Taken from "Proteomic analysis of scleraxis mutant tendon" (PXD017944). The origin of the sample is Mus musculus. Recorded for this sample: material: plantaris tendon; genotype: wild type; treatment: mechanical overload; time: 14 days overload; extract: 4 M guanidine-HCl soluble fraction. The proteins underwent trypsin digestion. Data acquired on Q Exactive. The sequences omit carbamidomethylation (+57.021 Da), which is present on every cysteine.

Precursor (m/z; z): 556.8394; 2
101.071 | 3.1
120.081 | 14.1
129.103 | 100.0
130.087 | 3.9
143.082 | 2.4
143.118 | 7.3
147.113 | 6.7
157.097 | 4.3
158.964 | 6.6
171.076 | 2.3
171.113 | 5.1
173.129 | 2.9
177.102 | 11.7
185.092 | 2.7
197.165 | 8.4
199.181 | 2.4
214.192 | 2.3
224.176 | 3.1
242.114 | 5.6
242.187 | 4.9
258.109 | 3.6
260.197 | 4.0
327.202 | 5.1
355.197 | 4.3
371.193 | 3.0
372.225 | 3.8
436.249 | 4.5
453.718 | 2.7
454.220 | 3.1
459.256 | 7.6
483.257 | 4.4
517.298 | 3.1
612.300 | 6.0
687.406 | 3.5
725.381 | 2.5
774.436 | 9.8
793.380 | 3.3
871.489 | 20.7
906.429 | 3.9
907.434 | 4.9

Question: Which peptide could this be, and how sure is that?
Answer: KIPSGLQELK - 99%

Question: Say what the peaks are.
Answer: imm Q at 101.071, y1-H2O at 129.103, y1-NH3 at 130.087, y1 at 147.113, a2 at 214.192, b2-H2O at 224.176, internal PSG at 242.114, b2 at 242.187, y2 at 260.197, internal IPSG at 355.197, internal LQE at 371.193, y8++ at 436.249, internal PSGLQ at 483.257, y4 at 517.298, internal PSGLQE at 612.300, y6 at 687.406, y7 at 774.436, y8 at 871.489